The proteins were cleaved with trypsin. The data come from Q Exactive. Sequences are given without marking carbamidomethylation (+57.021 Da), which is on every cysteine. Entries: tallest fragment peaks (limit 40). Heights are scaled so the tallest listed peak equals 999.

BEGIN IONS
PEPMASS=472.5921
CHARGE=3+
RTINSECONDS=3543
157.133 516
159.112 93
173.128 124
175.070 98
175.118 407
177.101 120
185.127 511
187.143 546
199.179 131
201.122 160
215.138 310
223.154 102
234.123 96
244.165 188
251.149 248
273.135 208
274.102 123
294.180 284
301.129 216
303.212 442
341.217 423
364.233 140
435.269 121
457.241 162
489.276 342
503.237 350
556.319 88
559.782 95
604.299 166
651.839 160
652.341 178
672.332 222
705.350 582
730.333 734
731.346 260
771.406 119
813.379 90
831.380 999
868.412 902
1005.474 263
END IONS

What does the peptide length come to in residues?
12 amino acid residues.

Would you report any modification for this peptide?
Nope.

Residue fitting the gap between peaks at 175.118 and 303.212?
The gap amounts to 128.094; the matching residue is lysine (K) at residue mass 128.095.

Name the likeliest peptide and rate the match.
  IALLHYTDGEKR, near certain, 99%

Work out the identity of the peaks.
{"157.133": "a2", "175.118": "y1", "185.127": "b2", "223.154": "int. LH-CO", "251.149": "int. LH", "273.135": "int. HY-CO", "274.102": "int. TDG", "301.129": "int. HY", "303.212": "y2", "364.233": "int. LLH", "435.269": "int. ALLH", "489.276": "y4", "503.237": "y8^2", "559.782": "y9^2", "604.299": "y5", "651.839": "y11^2", "652.341": "y11^2 iso1", "705.350": "y6", "868.412": "y7", "1005.474": "y8"}

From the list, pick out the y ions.
y1, y2, y4, y5, y6, y7, y8, y9 and y11.